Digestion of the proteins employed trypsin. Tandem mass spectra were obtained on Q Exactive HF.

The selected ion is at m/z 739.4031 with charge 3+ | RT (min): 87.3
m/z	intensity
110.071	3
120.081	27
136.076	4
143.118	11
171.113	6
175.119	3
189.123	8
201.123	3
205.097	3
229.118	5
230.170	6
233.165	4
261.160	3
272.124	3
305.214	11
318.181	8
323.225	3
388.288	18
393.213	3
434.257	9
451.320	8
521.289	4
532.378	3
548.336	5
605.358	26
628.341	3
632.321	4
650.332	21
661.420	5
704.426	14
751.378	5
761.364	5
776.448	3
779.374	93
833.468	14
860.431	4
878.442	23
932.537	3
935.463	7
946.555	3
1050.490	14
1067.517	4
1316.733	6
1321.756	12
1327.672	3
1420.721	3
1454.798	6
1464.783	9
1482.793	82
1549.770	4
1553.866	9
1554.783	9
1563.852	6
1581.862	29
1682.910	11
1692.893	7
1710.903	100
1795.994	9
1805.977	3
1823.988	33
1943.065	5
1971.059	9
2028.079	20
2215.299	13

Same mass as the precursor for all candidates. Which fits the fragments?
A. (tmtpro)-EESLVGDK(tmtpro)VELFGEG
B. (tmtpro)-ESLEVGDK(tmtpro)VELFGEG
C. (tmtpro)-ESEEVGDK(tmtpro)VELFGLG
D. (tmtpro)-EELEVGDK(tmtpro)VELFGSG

(C)
Match counts for b and y ions: 2 for A, 2 for B, 15 for C and 2 for D.

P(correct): 99%
Marked peaks: 1710.90 b10 | 779.37 b4 | 1482.79 b8 | 1823.99 b11 | 1581.86 b9 | 120.08 Imm-F | 605.36 int(GDK(tmtpro)) | 878.44 b5 | 650.33 b3 | 2028.08 b13 | 1050.49 b7 | 704.43 int(VGDK(tmtpro)) | 305.21 cleaved tag | 1682.91 a10 | 434.26 b1 | 1553.87 a9 | 1795.99 a11 | 1971.06 b12 | 1464.78 b8-H2O | 318.18 int(LFG) | 189.12 y2 | 935.46 b6 | 1692.89 b10-H2O | 1454.80 a8 | 171.11 y2-H2O | 1563.85 b9-H2O | 229.12 int(EV) | 761.36 b4-H2O | 661.42 int(K(tmtpro)VE) | 548.34 int(DK(tmtpro)) | 751.38 a4 | 1943.07 a12 | 521.29 b2 | 233.17 int(LF-CO) | 632.32 b3-H2O | 860.43 b5-H2O | 205.10 int(FG) | 1805.98 b11-H2O | 272.12 int(VGD) | 201.12 int(EV-CO) | 393.21 y4 | 261.16 int(LF) | 776.45 int(DK(tmtpro)VE) | 532.38 int(K(tmtpro)V)